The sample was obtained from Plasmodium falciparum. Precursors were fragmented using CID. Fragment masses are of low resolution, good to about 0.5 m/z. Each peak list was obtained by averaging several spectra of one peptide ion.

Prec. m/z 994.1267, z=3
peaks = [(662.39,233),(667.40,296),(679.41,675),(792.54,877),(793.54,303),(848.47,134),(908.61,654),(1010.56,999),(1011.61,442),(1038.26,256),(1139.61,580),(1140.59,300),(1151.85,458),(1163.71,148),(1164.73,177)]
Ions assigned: 1010.56 -> y(8) | 792.54 -> y(6) | 679.41 -> y(5) | 1139.61 -> y(9) | 1151.85 -> b(19)++ | 1011.61 -> y(8) isotope | 793.54 -> y(6) isotope | 1140.59 -> y(9) isotope | 662.39 -> y(5)-NH3 | 1163.71 -> b(10)
Likeliest peptide: RVSMILQS(ph)PAFC(cam)EELESMIQEQFK [low, 55%]; RVS(ph)MILQSPAFC(cam)EELESMIQEQFK [very low, 30%]